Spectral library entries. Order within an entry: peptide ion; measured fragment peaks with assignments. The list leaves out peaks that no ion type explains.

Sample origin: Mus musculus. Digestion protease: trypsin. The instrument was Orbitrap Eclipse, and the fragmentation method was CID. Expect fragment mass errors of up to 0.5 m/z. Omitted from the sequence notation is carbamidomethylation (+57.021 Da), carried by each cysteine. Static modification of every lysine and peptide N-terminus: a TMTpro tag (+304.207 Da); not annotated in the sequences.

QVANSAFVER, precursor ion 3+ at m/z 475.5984
> (275.80,3) "y4²⁺"
> (302.29,54) "b3²⁺ or y5-H2O²⁺"
> (304.27,9) "y2"
> (345.79,13) "y6-H2O²⁺"
> (359.35,11) "b4²⁺"
> (393.84,30) "b5-H2O²⁺"
> (403.02,94) "b5²⁺"
> (411.92,21) "y7²⁺"
> (429.54,100) "b6-H2O²⁺"
> (433.41,18) "b1"
> (438.43,55) "b6²⁺"
> (447.42,8) "y8²⁺"
> (511.96,14) "b7²⁺"
> (532.52,53) "b2"
> (550.48,90) "y4"
> (561.72,9) "b8²⁺"
> (603.49,23) "b3"
> (604.56,2) "b3 isotope"
> (621.47,28) "y5"
> (622.53,6) "y5 isotope"
> (626.10,5) "b9²⁺"
> (708.60,20) "y6"
> (717.65,10) "b4"
> (804.57,23) "b5"
> (805.59,9) "b5 isotope"
> (822.58,34) "y7"
> (858.56,4) "b6-NH3"
Estimated probability: 0.99